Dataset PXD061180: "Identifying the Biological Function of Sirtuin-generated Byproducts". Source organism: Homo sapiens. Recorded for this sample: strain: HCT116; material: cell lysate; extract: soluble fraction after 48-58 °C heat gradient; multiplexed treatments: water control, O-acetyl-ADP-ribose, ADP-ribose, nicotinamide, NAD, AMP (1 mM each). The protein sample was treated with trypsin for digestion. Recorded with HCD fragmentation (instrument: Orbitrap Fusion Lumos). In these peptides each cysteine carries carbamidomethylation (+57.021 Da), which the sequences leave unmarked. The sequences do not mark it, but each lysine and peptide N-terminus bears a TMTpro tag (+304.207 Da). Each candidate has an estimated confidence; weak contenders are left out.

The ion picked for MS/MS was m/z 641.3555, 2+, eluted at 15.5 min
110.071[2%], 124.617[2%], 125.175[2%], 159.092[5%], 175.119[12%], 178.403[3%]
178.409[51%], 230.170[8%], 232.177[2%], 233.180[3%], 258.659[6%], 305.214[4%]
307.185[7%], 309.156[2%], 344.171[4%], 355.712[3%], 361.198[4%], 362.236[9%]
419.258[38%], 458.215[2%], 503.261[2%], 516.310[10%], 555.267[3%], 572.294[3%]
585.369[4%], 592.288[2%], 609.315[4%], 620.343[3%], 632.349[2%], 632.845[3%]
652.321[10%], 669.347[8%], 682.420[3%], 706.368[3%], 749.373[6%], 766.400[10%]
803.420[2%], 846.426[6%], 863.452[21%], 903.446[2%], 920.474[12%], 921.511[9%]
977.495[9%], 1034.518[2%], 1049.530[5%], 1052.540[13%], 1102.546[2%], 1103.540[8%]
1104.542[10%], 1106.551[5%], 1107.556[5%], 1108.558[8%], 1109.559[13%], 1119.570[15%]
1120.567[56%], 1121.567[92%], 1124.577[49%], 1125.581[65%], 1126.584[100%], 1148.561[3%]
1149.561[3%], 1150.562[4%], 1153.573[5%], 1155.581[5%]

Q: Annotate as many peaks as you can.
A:
b2: 419.258
y7: 863.452
y1: 175.119
y8: 920.474
y6: 766.400
b3: 516.310
y5-NH3: 652.321
b7: 921.511
b1: 362.236
y5: 669.347
y6-NH3: 749.373
y7-NH3: 846.426
Imm-W: 159.092
y2: 361.198
whole tag: 305.214
y2-NH3: 344.171
prec-NH3^2: 632.845
y4-NH3: 555.267
y4: 572.294
prec-H2O^2: 632.349
int PPN: 309.156
y8-NH3: 903.446
int PPPNW: 592.288
y3-NH3: 458.215
int PPPPN: 503.261

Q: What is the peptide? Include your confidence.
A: GGPPPPNWR 99%

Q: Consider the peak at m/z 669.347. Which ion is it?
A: m/z 669.347 is assigned as y5, that is, the last 5 residues (PPNWR), charge 1+.

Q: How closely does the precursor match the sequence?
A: That is an error of +1.1 ppm, since the calculated m/z is 641.3548.